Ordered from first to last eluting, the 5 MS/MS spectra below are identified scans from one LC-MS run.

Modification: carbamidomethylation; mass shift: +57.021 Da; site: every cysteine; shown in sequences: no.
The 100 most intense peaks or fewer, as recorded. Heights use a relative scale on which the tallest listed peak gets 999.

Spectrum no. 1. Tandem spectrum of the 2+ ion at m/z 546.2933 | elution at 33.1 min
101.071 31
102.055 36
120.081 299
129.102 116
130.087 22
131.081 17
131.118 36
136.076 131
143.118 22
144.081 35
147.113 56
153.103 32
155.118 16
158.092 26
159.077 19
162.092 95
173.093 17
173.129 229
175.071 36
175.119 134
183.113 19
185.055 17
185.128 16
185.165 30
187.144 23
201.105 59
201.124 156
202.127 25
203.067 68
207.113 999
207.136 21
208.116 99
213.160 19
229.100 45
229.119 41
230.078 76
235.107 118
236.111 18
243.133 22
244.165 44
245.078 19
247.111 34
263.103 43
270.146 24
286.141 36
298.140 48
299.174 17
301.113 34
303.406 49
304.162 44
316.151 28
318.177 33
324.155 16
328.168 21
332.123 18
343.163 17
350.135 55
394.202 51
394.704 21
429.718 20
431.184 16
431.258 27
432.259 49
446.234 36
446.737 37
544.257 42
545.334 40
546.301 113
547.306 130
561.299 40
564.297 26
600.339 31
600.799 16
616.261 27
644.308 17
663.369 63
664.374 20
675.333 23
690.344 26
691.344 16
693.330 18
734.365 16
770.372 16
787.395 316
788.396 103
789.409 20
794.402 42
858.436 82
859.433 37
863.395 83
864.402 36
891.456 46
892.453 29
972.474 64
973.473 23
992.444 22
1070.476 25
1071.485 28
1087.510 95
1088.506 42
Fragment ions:
y1-H2O 129.102
y1-NH3 130.087
y1 147.113
a2 173.129
b2-H2O 183.113
b2 201.124
b2 13C 202.127
int. VPM 328.168
y9^2 446.234
y9^2 13C 446.737
y6 564.297
y7 663.369
y7 13C 664.374
b8 787.395
b8 13C 788.396
y8 794.402
b9 858.436
b9 13C 859.433
y9 891.456
y9 13C 892.453
First choice: TVPMVSATASK (prob. 0.99)

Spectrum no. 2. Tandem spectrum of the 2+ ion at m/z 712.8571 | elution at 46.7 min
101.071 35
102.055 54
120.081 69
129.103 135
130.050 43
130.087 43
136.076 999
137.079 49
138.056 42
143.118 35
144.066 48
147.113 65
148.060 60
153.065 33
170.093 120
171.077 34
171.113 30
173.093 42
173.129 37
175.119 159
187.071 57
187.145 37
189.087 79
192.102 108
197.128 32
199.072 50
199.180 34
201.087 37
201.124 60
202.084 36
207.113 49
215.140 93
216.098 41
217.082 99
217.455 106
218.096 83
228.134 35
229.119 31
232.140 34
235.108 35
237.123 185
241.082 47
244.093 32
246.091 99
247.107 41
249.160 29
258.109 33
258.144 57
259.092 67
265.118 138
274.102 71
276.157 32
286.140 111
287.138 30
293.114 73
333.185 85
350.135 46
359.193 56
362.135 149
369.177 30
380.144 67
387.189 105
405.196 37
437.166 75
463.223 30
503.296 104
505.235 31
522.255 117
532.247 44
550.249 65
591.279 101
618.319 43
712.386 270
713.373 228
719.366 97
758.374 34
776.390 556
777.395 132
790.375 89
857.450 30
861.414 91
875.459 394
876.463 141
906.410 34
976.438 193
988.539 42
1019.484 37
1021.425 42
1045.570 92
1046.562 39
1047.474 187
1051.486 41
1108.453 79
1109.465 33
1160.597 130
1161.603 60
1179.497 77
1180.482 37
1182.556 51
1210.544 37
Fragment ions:
Y immonium 136.076
Y immonium 13C 137.079
int. GL-CO 143.118
int. GL 171.113
int. VT-CO 173.129
y1 175.119
int. DA 187.071
int. TD-CO 189.087
int. TD-H2O 199.072
int. VT 201.124
int. TD 217.082
y2 232.140
a2 237.123
b2-H2O 247.107
int. VGT 258.144
b2 265.118
int. TDG 274.102
int. DGL 286.140
y3 333.185
b3-H2O 362.135
b3 380.144
int. TDGL 387.189
b4 437.166
y5 503.296
a5 522.255
b5 550.249
y6 618.319
y7 719.366
y8-H2O 758.374
y8 776.390
y8 13C 777.395
y9-H2O 857.450
y9 875.459
y9 13C 876.463
y10 988.539
y11 1045.570
y12 1160.597
y12 13C 1161.603
First choice: YTDGLVGTDAVTGR (prob. 0.99)

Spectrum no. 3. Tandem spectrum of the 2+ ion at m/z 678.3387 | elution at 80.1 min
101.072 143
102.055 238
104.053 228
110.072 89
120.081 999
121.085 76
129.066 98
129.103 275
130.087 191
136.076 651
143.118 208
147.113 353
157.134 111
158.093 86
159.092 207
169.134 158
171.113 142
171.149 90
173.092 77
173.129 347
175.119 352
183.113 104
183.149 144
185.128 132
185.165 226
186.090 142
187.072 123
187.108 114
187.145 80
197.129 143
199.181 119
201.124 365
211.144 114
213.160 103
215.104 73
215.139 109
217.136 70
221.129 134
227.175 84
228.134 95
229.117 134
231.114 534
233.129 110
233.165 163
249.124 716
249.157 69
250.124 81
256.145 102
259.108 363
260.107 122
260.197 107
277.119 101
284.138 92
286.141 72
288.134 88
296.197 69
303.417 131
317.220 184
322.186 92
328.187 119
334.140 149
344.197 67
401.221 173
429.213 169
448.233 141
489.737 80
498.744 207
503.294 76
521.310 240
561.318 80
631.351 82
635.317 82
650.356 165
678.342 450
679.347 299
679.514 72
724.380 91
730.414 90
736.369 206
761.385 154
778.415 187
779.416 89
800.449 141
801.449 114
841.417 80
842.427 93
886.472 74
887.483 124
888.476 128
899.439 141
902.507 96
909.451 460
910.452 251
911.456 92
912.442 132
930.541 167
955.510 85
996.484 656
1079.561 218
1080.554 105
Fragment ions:
Q immonium 101.072
a1 102.055
M immonium 104.053
F immonium 120.081
F immonium 13C 121.085
y1-H2O 129.103
y1-NH3 130.087
y1 147.113
a2 249.124
a2 13C 250.124
b2-H2O 259.108
y2 260.197
b2 277.119
y3 317.220
b3 334.140
b4-H2O 429.213
y5 521.310
y6 650.356
precursor^2 678.342
y7-NH3 761.385
y7 778.415
y7 13C 779.416
y8 909.451
y8 13C 910.452
y8 13C2 911.456
y10 1079.561
First choice: EFGLMQEGFGLK (prob. 0.99)

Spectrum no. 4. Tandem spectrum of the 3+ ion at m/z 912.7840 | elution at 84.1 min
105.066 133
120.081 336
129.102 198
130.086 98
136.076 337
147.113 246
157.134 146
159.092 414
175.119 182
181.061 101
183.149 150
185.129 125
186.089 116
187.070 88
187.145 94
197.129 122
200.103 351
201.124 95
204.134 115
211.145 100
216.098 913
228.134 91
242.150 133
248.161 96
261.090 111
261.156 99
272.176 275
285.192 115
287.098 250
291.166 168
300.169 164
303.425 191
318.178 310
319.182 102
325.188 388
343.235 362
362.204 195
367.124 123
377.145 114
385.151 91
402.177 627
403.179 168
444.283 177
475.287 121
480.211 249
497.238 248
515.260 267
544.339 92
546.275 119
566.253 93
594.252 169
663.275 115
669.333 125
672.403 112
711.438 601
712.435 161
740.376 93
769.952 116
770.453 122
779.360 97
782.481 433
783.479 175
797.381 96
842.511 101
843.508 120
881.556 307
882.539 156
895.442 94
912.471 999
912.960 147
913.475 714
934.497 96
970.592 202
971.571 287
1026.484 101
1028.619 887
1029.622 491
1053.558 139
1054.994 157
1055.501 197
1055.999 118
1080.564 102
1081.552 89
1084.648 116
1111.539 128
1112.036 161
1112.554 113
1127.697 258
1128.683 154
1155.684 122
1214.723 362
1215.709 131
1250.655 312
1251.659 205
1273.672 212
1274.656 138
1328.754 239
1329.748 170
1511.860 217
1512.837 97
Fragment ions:
y1-H2O 129.102
y1-NH3 130.086
Y immonium 136.076
y1 147.113
W immonium 159.092
y2 204.134
b2 216.098
int. IGG 228.134
int. GGDG 287.098
y3 291.166
y4 362.204
b3-NH3 385.151
b3 402.177
b3 13C 403.179
y5 475.287
b4 515.260
y21^2 1026.484
y11 1053.558
y22^2 1054.994
y22^2 13C 1055.501
y22^2 13C2 1055.999
y23^2 1111.539
y23^2 13C 1112.036
First choice: SQWIIGGDGASYDIGYGGLDHVIASGK (prob. 0.99)

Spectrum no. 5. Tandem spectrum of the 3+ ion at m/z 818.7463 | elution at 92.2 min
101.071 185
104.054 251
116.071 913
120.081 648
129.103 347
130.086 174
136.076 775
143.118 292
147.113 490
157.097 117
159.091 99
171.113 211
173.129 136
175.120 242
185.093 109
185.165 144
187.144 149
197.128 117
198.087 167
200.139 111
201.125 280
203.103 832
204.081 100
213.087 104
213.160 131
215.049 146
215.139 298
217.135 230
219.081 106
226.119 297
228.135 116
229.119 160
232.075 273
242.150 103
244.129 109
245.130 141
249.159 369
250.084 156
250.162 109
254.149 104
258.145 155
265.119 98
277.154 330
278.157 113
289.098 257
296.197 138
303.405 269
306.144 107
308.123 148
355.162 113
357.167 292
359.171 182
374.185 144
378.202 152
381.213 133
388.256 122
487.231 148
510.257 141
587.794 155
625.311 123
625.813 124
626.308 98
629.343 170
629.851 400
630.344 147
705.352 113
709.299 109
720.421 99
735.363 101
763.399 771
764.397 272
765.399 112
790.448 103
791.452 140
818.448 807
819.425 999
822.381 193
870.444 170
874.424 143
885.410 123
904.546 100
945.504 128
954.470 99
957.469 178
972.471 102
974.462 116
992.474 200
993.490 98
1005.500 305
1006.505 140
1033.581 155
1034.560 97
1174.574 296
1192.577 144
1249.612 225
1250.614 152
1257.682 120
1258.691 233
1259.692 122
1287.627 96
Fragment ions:
Q immonium 101.071
F immonium 120.081
y1-H2O 129.103
y1-NH3 130.086
Y immonium 136.076
y1 147.113
a2 204.081
b2 232.075
int. PGV 254.149
int. GIS 258.145
b3 289.098
int. SGY 308.123
int. NPF 359.171
y3 381.213
int. PFNQ 487.231
y4 510.257
y11^2 625.311
y11^2 13C 625.813
b7 709.299
y7 763.399
y7 13C 764.397
y7 13C2 765.399
b8 822.381
y8-NH3 874.424
b10-H2O 974.462
b10 992.474
y9 1005.500
y9 13C 1006.505
y11 1249.612
y11 13C 1250.614
First choice: ACGISGYLLGVNPFNQPGVEAYK (prob. 0.99)
Likely also present: LYTPQEISAMILQK/2 at m/z 817.95, with b2 277.154, b3 378.202, y3 388.256, y7 790.448, y11 1257.682

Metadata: Protein cleavage by trypsin. The fragmentation method was HCD.